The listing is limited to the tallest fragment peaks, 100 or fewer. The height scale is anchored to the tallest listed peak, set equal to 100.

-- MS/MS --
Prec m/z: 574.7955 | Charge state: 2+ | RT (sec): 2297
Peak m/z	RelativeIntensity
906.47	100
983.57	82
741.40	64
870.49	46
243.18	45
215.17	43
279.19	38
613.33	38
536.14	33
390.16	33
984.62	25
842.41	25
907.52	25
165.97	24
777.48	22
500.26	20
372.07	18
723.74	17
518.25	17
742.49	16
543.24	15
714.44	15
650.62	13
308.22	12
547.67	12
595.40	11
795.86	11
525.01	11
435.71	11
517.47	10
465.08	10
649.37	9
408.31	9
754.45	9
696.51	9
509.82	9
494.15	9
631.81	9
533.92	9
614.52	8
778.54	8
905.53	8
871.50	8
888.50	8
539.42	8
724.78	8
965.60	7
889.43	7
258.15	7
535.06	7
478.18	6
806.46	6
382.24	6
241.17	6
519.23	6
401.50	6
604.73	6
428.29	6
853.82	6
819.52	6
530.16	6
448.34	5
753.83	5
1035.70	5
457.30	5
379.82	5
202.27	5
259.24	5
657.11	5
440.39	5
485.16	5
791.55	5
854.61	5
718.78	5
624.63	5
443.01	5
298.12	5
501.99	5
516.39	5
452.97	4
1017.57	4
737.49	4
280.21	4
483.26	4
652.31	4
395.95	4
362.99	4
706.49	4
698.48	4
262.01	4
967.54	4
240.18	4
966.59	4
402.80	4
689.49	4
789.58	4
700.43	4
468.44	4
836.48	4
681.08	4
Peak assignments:
- y1, 165.97
- y2, 279.19
- y3, 408.31
- y4, 536.14
- y5, 649.37
- y6, 777.48
- y7, 906.47
- b2, 243.18
- b3, 372.07
- b4, 500.26
- b5, 613.33
- b6, 741.40
- b7, 870.49
- b7 2+, 435.71
- b8, 983.57
- y3-H2O, 390.16
- y7-H2O, 888.50
- y8-H2O, 1017.57
- b4-NH3, 483.26
- b5-H2O, 595.40
- b8-H2O, 965.60
- a2, 215.17
- y4-H2O or y8 2+, 518.25
- b5 M+1, 614.52
- b6 M+1, 742.49
- y6 M+1, 778.54
- b7 M+1, 871.50
- y7 M+1, 907.52
- b8 M+1, 984.62
Proposed peptide: LEEKIQELM(ox) [confident]
Molecular formula: C49H85N11O18S; Intensity explained: 62%; Bond coverage: 7 of 8; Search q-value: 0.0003; Order taken from the database: L1-E2

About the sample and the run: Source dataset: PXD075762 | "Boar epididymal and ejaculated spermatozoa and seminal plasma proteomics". The sample comes from Sus scrofa domesticus. The sample: strain: Pietrain; material: epididymal spermatozoa; health: mature fertile; fraction: gel band 18; extract: SDS extraction, SDS-PAGE in-gel tryptic digest. Cleaved with trypsin. Instrument and fragmentation method: LTQ Orbitrap Velos, CID. Fragment tolerance: 0.5 m/z.